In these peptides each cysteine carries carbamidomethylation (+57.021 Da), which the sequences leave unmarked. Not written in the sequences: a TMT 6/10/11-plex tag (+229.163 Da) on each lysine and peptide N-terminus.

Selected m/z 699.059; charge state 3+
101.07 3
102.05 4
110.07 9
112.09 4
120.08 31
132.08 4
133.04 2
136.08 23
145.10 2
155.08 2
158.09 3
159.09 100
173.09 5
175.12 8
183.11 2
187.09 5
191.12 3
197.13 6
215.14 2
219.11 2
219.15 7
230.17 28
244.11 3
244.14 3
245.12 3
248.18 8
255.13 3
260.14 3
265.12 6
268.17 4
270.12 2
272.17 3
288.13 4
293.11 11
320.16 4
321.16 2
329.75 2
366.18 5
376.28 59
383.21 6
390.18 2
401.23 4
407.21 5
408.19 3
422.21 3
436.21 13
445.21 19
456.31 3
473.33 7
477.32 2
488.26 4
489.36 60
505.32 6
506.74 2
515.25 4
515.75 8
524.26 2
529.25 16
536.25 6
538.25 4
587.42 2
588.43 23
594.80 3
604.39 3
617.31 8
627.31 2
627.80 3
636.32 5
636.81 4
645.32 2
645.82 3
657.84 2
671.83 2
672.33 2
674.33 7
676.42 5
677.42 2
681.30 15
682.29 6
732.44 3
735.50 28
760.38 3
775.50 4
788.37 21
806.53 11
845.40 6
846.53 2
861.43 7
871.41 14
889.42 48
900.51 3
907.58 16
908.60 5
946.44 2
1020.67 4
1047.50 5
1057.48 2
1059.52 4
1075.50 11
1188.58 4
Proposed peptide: GNSEGNTWLTAFVLK (0.99)
Mods: only the fixed ones
Formula: C90[13C]8H153N21[15N]2O27
Protein: Alpha-2-macroglobulin (A2M, Q7SIH1)
Protein's organism: Bos taurus
Measured neutral mass: 2094.155 Da
Order not fixed by the main ion series: G1-N2
Fragment matches: 102.05: imm(E), 120.08: imm(F), 145.10: internal-TA-CO, 155.08: internal-TA-H2O, 159.09: imm(W), 173.09: internal-TA, 191.12: internal-AF-CO, 197.13: internal-LT-H2O, 215.14: internal-LT, 219.11: internal-AF, 230.17: intact tag, 260.14: internal-TW-CO, 270.12: internal-TW-H2O, 288.13: internal-TW, 320.16: internal-TAF, 376.28: y(1), 401.23: b(2), 488.26: b(3), 489.36: y(2), 588.43: y(3), 617.31: b(4), 674.33: b(5), 735.50: y(4), 760.38: a(6), 788.37: b(6), 806.53: y(5), 861.43: a(7), 871.41: b(7)-H2O, 889.42: b(7), 907.58: y(6), 1020.67: y(7), 1047.50: a(8), 1075.50: b(8), 1188.58: b(9)

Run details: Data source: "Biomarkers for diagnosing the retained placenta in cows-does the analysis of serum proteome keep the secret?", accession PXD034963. Derived from Bos taurus. The study asked whether the serum proteome of dairy cows reveals biomarkers of retained placenta. Serum collected 12-24 h after calving from 9 cows with retained placenta and 6 with physiologic puerperium was compared by TMT-labelled LC-MS/MS, with each run holding five samples plus a pooled internal standard. The sample: material: serum; time: 12-24 h after calving; mixed groups: retained placenta and physiologic puerperium samples plus pooled internal standard. The peptides come from proteins digested with trypsin. Instrument | Q Exactive.